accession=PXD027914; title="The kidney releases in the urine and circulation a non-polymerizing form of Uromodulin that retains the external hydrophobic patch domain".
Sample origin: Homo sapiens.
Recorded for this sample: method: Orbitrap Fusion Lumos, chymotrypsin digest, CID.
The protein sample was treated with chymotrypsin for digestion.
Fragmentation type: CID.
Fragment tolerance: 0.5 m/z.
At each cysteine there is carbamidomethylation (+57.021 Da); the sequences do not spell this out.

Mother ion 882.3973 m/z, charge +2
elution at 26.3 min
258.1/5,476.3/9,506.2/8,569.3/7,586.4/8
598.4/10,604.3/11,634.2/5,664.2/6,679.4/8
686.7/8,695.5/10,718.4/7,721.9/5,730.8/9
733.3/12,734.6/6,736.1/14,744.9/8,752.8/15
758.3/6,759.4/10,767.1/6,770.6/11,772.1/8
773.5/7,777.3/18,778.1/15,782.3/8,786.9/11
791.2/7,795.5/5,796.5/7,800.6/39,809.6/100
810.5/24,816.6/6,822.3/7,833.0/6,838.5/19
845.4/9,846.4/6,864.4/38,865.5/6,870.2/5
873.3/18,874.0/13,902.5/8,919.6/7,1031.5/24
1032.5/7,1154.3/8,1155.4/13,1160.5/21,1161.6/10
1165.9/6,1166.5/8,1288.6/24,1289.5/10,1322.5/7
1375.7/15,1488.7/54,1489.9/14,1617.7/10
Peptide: LDNVRCSGEEQSLEQ [near certain]
PTMs: only the fixed ones | Error: +0.5 ppm | Precursor neutral mass: 1762.780 Da
What each peak is: [(258.1, "y2-18"), (476.3, "y4"), (598.4, "b5"), (604.3, "y5"), (733.3, "y6"), (744.9, "b13^2"), (758.3, "b6"), (759.4, "y13-18^2"), (800.6, "b14-18^2"), (809.6, "b14^2"), (845.4, "b7 or y7-17"), (873.3, "precursor-18^2"), (902.5, "b8"), (919.6, "y8"), (1031.5, "b9"), (1032.5, "b9 M+1"), (1160.5, "b10"), (1161.6, "b10 M+1"), (1166.5, "y10"), (1288.6, "b11"), (1289.5, "b11 M+1"), (1322.5, "y11"), (1375.7, "b12"), (1488.7, "b13"), (1489.9, "b13 M+1"), (1617.7, "b14")]